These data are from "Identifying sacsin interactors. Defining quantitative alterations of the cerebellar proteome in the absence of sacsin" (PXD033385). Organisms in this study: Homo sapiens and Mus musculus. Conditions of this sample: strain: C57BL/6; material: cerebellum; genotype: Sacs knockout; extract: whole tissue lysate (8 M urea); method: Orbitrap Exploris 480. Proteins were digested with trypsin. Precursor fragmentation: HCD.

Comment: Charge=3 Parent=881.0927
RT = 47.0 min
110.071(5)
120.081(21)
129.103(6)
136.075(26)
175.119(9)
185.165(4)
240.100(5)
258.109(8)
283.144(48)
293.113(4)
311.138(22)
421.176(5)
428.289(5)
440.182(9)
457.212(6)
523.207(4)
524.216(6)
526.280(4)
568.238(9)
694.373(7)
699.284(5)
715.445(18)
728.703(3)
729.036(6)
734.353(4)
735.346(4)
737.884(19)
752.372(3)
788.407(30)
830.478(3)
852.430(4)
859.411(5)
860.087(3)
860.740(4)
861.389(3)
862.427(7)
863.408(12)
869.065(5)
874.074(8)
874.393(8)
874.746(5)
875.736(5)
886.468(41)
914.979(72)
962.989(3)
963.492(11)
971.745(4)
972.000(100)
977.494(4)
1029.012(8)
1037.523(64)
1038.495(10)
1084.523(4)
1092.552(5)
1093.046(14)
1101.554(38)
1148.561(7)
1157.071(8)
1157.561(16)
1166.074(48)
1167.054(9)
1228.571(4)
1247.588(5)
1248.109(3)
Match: FYEQMNGPVTSGSRQEN[Deamidated]GASVILR, 98%
PTMs: deamidation on N17 | Theoretical neutral mass: 2640.2602 Da | Intensity explained: 79% | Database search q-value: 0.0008 | Species: Mus musculus | Precursor neutral mass: 2640.256 Da | Stretches of unproven order: P8-V9, G12-E16, G18-L23
Peak identities: 120.08 = immonium F; 136.08 = immonium Y; 175.12 = y1+; 240.10 = int(EQ-H2O); 258.11 = int(EQ); 283.14 = a2+; 293.11 = int(YE); 311.14 = b2+; 440.18 = b3+; 568.24 = b4+; 694.37 = y13++; 699.28 = b5+; 715.45 = y7+; 737.88 = y14++; 788.41 = y15++; 830.48 = y8+; 886.47 = y17++; 914.98 = y18++; 962.99 = y19-H2O++; 963.49 = y19-NH3++; 972.00 = y19++; 1029.01 = y20-NH3++; 1037.52 = y20++; 1092.55 = y21-H2O++; 1093.05 = y21-NH3++; 1101.55 = y21++; 1157.07 = y22-H2O++; 1157.56 = y22-NH3++; 1166.07 = y22++; 1247.59 = y23++